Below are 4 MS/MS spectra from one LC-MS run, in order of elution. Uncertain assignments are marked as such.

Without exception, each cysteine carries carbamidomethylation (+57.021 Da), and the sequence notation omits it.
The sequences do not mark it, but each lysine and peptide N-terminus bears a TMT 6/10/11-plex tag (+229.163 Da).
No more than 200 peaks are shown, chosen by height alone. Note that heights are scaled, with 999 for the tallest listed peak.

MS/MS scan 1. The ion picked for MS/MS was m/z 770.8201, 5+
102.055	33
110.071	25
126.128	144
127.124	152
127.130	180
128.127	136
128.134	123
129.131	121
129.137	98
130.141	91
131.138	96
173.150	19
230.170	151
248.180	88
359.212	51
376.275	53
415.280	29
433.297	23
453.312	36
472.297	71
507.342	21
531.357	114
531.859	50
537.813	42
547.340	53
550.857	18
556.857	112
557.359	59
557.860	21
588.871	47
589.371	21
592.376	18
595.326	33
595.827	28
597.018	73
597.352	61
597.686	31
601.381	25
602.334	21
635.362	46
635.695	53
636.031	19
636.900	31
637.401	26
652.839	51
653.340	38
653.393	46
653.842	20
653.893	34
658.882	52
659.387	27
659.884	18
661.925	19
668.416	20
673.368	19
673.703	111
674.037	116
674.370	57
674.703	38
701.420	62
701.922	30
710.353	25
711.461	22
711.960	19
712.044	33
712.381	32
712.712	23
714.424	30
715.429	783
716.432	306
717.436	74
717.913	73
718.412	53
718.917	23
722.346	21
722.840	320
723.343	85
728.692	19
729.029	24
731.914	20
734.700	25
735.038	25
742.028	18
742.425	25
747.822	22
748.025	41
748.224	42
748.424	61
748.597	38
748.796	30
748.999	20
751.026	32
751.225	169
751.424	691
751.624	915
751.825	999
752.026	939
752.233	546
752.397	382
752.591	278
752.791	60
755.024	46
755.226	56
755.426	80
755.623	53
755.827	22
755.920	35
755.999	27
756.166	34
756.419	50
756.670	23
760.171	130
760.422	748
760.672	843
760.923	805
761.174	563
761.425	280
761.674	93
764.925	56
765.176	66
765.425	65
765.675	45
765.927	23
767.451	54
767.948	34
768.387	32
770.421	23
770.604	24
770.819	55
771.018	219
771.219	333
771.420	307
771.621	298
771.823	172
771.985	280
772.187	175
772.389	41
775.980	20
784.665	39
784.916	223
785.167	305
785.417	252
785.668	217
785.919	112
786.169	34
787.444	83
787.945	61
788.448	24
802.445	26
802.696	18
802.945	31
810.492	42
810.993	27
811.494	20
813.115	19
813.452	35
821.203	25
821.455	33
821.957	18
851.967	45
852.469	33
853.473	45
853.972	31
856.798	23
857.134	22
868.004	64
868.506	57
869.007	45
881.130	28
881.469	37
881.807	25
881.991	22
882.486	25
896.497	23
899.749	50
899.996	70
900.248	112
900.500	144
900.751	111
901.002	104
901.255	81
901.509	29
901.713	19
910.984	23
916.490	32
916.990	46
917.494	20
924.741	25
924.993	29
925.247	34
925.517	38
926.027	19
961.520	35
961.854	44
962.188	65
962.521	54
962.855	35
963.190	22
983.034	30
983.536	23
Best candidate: EIPVSKPLVES[Phospho]NDDKDKEDPAGGGK, probability 0.85; or EIPVS[Phospho]KPLVESNDDKDKEDPAGGGK, probability 0.05
The peaks do not settle the modification site.
Modified residues: phosphorylation on S11
Matched intensity: 37%
From protein: Metadherin a (mtdha, A0A2R8QJH1)
Position in protein: 440-464
Measured neutral mass: 3849.064 Da
Peak labels, taking the likeliest candidate: y1 (376.275), y2 (433.297), y4 (547.340), y6 (715.429), y9^2+ (658.882), y11^3+ (597.018), y12^3+ (635.362), y13^3+ (673.703), b1 (359.212), b2 (472.297), b4 (668.416), b6^2+ (556.857), b8^2+ (661.925), b9^2+ (711.461), b10^2+ (775.980), b11-H3PO4^2+ (810.492), parent-H3PO4^5+ (751.225), parent^5+ (770.819), immonium E (102.055), tag ion (230.170), tag reporter (126.128), tag reporter (127.124), tag reporter (127.130), tag reporter (128.127), tag reporter (128.134), tag reporter (129.131), tag reporter (129.137), tag reporter (130.141), tag reporter (131.138), b6^2+ iso1 (557.359), b6^2+ iso2 (557.860), y11^3+ iso1 (597.352), y11^3+ iso2 (597.686), y12^3+ iso1 (635.695), y12^3+ iso2 (636.031), y9^2+ iso1 (659.387), y9^2+ iso2 (659.884), y13^3+ iso1 (674.037), y13^3+ iso2 (674.370), y13^3+ iso3 (674.703), b9^2+ iso1 (711.960), y6 iso1 (716.432), y6 iso2 (717.436), parent-H3PO4^5+ iso1 (751.424), parent-H3PO4^5+ iso2 (751.624), parent-H3PO4^5+ iso3 (751.825), parent^5+ iso1 (771.018), parent^5+ iso2 (771.219), parent^5+ iso3 (771.420), b11-H3PO4^2+ iso1 (810.993), b11-H3PO4^2+ iso2 (811.494)

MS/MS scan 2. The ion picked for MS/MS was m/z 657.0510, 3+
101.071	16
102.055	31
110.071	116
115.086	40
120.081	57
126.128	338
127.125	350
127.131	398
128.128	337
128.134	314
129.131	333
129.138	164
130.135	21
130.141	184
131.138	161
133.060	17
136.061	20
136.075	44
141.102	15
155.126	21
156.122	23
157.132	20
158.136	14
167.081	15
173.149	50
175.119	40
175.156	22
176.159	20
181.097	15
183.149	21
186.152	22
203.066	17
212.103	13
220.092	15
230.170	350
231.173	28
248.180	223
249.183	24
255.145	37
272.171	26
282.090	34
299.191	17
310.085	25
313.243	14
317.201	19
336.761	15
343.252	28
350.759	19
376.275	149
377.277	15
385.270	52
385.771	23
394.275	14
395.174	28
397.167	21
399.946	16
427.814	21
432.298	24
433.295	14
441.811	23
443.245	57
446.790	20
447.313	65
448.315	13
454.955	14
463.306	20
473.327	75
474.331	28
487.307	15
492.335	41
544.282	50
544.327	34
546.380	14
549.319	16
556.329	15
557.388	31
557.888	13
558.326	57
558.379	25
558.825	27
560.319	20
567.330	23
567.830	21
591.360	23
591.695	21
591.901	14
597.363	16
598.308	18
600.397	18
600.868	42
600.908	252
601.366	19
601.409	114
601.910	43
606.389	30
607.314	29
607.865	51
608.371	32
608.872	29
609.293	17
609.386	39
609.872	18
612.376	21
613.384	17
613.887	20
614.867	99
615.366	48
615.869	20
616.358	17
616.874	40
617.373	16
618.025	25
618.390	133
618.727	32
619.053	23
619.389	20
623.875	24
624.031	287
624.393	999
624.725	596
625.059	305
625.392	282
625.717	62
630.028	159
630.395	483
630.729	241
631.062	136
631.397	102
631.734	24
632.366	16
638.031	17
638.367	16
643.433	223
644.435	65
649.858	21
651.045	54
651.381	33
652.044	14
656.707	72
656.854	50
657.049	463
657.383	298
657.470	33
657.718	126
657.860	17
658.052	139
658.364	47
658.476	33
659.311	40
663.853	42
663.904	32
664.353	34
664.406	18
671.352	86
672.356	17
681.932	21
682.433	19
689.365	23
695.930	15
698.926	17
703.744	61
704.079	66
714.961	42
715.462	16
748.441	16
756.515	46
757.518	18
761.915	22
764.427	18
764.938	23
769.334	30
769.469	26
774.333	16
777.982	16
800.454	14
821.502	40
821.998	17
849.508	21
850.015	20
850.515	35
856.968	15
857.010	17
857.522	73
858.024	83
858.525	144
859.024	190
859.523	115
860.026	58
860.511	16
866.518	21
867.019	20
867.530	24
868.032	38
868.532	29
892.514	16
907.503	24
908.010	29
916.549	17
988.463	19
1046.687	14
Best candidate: SGS[Phospho]LDSKLPVAK, probability 0.75; or S[Phospho]GSLDSKLPVAK, probability 0.25
The peaks do not settle the modification site.
From protein: Zinc finger CCCH domain-containing protein 6 (zc3h6, A0A8N7UVR9)
Position in protein: 924-935
Measured neutral mass: 1968.131 Da
Peak labels, taking the likeliest candidate: y1 (376.275), y2 (447.313), y3 (546.380), y4 (643.433), y5 (756.515), y6^2+ (557.388), y7^2+ (600.908), y9^2+ (714.961), b1 (317.201), b5 (769.334), b7^2+ (607.314), b8^2+ (663.853), b10^2+ (761.915), y7-H2O^2+ (591.901), y11-H3PO4^2+ (777.982), b3-H3PO4 (443.245), b4-H3PO4 (556.329), b5-H3PO4 (671.352), b7-H3PO4^2+ (558.326), b7-H2O^2+ (598.308), b8-H3PO4^2+ (614.867), b11-H3PO4^2+ (748.441), parent-H3PO4^3+ (624.393), parent-H2O^3+ (651.045), parent^3+ (657.049), internal SKL (558.379), internal DSK (560.319), tag ion (230.170), tag reporter (126.128), tag reporter (127.125), tag reporter (127.131), tag reporter (128.128), tag reporter (128.134), tag reporter (129.131), tag reporter (129.138), tag reporter (130.135), tag reporter (130.141), tag reporter (131.138), tag ion iso1 (231.173), y1 iso1 (377.277), y2 iso1 (448.315), y6^2+ iso1 (557.888), b7-H3PO4^2+ iso1 (558.825), y7^2+ iso1 (601.409), y7^2+ iso2 (601.910), b8-H3PO4^2+ iso1 (615.366), b8-H3PO4^2+ iso2 (615.869), parent-H3PO4^3+ iso1 (624.725), parent-H3PO4^3+ iso2 (625.059), parent-H3PO4^3+ iso3 (625.392), y4 iso1 (644.435), parent-H2O^3+ iso1 (651.381), parent^3+ iso1 (657.383), parent^3+ iso2 (657.718), parent^3+ iso3 (658.052), b8^2+ iso1 (664.353), b5-H3PO4 iso1 (672.356), y9^2+ iso1 (715.462), y5 iso1 (757.518)

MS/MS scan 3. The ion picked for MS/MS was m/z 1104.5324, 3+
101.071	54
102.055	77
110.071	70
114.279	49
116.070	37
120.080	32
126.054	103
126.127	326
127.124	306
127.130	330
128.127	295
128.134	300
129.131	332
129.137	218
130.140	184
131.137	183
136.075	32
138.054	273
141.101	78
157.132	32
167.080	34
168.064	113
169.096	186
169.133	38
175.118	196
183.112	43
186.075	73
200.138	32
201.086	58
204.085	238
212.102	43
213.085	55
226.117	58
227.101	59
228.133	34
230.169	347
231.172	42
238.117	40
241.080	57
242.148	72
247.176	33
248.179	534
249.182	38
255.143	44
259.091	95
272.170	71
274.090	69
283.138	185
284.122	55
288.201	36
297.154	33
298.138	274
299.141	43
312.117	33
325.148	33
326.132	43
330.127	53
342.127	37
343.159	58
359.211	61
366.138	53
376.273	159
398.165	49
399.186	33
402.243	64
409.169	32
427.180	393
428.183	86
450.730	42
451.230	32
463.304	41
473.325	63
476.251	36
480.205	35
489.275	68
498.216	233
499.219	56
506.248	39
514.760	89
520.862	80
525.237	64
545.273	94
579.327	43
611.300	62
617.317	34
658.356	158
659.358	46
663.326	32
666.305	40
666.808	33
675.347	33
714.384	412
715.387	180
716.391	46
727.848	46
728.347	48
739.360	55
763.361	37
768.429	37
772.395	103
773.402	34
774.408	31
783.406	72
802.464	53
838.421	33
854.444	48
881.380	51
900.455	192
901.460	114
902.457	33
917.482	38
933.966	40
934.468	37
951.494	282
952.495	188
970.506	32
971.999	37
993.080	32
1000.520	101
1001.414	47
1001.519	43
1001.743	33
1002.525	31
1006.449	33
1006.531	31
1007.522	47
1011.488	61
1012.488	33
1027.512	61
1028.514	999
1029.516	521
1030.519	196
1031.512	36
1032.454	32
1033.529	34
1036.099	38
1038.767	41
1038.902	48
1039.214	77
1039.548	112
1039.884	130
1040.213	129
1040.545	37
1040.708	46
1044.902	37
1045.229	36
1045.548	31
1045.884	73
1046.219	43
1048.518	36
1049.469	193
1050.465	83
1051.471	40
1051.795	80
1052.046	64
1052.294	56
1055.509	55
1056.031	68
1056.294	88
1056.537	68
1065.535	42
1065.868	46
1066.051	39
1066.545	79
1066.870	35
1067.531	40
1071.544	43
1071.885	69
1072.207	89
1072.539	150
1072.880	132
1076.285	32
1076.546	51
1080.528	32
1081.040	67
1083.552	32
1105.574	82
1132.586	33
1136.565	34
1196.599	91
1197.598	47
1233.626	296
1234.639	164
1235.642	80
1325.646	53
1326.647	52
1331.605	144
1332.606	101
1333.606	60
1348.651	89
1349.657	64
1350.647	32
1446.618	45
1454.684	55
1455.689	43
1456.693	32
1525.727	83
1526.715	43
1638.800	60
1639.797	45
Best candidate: EGEINQQPAEEAIQVDPANPAS[Phospho]PQSNLR, probability 0.99
Modified residues: phosphorylation on S22
Matched intensity: 62%
From protein: KN motif and ankyrin repeat domain-containing protein 2 (kank2, X1WE18)
Position in protein: 525-552
Measured neutral mass: 3310.575 Da
Peak labels: y1 (175.118), y2 (288.201), y3 (402.243), y4 (489.275), y6 (714.384), y7 (881.380), y9 (1049.469), y9^2+ (525.237), y12 (1331.605), y12^2+ (666.305), y13 (1446.618), b1 (359.211), b3 (545.273), b4 (658.356), b5 (772.395), b6 (900.455), b7 (1028.514), b9 (1196.599), b10 (1325.646), b11 (1454.684), b12 (1525.727), b13 (1638.800), y7-H3PO4 (783.406), y8-H3PO4 (854.444), y9-H3PO4 (951.494), y9-NH3 (1032.454), y9-H3PO4^2+ (476.251), y10-H3PO4 (1065.535), y11-H3PO4 (1136.565), y12-H3PO4 (1233.626), y12-H3PO4^2+ (617.317), y13-H3PO4 (1348.651), b7-NH3 (1011.488), a7 (1000.520), internal PAN (283.138), internal DPA (284.122), internal QPA (297.154), internal PAE (298.138), internal AEE-H2O (312.117), internal AEE (330.127), internal QVD (343.159), internal DPAN (398.165), internal PAEE (427.180), internal PANPA (451.230), internal PAEEA (498.216), internal PAEEAI (611.300), immonium Q (101.071), immonium E (102.055), tag ion (230.169), tag reporter (126.127), tag reporter (127.124), tag reporter (127.130), tag reporter (128.127), tag reporter (128.134), tag reporter (129.131), tag reporter (129.137), tag reporter (130.140), tag reporter (131.137), tag ion iso1 (231.172), internal PAE iso1 (299.141), internal PAEE iso1 (428.183), internal PAEEA iso1 (499.219), b4 iso1 (659.358), y12^2+ iso1 (666.808), y6 iso1 (715.387), y6 iso2 (716.391), b5 iso1 (773.402), b5 iso2 (774.408), b6 iso1 (901.460), b6 iso2 (902.457), y9-H3PO4 iso1 (952.495), a7 iso1 (1001.519), a7 iso2 (1002.525), b7-NH3 iso1 (1012.488), b7 iso1 (1029.516), b7 iso2 (1030.519), y9 iso1 (1050.465), y9 iso2 (1051.471), b9 iso1 (1197.598), y12-H3PO4 iso1 (1234.639), y12-H3PO4 iso2 (1235.642), b10 iso1 (1326.647), y12 iso1 (1332.606), y12 iso2 (1333.606), y13-H3PO4 iso1 (1349.657), b11 iso1 (1455.689), b11 iso2 (1456.693), b13 iso1 (1639.797)

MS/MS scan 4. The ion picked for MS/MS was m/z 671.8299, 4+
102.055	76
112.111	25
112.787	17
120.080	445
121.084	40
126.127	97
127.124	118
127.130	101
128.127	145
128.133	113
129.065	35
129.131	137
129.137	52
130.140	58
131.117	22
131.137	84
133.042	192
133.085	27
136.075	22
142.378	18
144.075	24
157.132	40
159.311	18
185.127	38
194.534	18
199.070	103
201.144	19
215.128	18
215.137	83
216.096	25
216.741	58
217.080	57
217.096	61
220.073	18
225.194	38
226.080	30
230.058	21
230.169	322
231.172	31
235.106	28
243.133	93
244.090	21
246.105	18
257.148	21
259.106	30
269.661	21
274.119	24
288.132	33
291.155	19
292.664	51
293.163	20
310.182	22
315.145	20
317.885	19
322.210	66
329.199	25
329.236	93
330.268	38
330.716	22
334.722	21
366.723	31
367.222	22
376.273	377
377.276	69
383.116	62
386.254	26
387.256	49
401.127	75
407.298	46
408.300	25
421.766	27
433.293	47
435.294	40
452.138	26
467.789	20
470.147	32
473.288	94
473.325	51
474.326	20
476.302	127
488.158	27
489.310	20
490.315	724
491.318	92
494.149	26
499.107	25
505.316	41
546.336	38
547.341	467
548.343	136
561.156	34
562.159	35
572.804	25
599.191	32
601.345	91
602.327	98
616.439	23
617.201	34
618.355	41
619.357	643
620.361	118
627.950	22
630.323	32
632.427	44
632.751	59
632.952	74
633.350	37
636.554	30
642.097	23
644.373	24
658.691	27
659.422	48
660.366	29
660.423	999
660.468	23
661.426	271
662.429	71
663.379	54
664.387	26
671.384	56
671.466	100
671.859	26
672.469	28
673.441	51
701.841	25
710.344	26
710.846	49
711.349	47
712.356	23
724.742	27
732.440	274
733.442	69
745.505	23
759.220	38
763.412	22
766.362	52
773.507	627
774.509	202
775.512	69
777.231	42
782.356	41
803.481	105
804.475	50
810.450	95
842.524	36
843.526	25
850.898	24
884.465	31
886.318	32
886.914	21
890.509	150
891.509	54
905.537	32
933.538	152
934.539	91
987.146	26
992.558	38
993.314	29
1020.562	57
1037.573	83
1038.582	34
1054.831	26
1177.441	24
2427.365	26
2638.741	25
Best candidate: VFALICSES[Phospho]DSEFSALENK, probability 0.60; or VFALICSESDS[Phospho]EFSALENK, probability 0.35
The peaks do not settle the modification site.
From protein: Nuclear VCP-like (nvl, Q803I9)
Position in protein: 61-79
Measured neutral mass: 2683.290 Da
Peak labels, taking the likeliest candidate: y1 (376.273), y2 (490.315), y3 (619.357), y3^2+ (310.182), y4 (732.440), y4^2+ (366.723), y5 (803.481), y6 (890.509), y7 (1037.573), b1 (329.236), b2 (476.302), b3 (547.341), b4 (660.423), b5 (773.507), b6 (933.538), b7 (1020.562), y2-NH3 (473.288), y3-H2O (601.345), y3-NH3 (602.327), a4 (632.427), a6 (905.537), internal AL-CO (157.132), internal AL (185.127), internal SE-H2O (199.070), internal LE-CO (215.137), internal EN-CO (216.096), internal SE (217.080), internal FS-H2O (217.096), internal EN-H2O (226.080), internal FS (235.106), internal LE (243.133), internal EN (244.090), internal IC (274.119), internal SES[Phospho]D (499.107), immonium E (102.055), immonium F (120.080), immonium C(cam) (133.042), tag ion (230.169), tag reporter (126.127), tag reporter (127.124), tag reporter (127.130), tag reporter (128.127), tag reporter (128.133), tag reporter (129.131), tag reporter (129.137), tag reporter (130.140), tag reporter (131.137), immonium F iso1 (121.084), tag ion iso1 (231.172), y4^2+ iso1 (367.222), y1 iso1 (377.276), y2 iso1 (491.318), b3 iso1 (548.343), y3 iso1 (620.361), b4 iso1 (661.426), b4 iso2 (662.429), y4 iso1 (733.442), b5 iso1 (774.509), b5 iso2 (775.512), y6 iso1 (891.509), b6 iso1 (934.539), y7 iso1 (1038.582)

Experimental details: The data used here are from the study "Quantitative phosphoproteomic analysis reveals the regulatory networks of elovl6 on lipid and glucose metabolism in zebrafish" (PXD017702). The sample was obtained from Danio rerio. The study asks how loss of the fatty acid elongase elovl6 rewires lipid and glucose metabolism in zebrafish liver. Livers of wild-type and elovl6 knockout fish (three fish pooled per sample, three samples per genotype) were analysed by transcriptomics, TMT proteomics and TMT phosphoproteomics. These runs are high-pH fractions of one TMT-labelled, phosphopeptide-enriched pool holding both genotypes. Liver lysis in 8 M urea, trypsin digestion, TMT labelling and pooling, high-pH reverse-phase fractionation into 6 fractions, IMAC phosphopeptide enrichment; nanoLC (EASY-nLC 1000) Q Exactive Plus DDA, HCD. Recorded for this sample: material: liver; extract: IMAC phosphopeptide enrichment; tmt mix: wild type and elovl6 knockout livers. Digestion protease: trypsin. Instrument = Q Exactive Plus; fragmentation = HCD.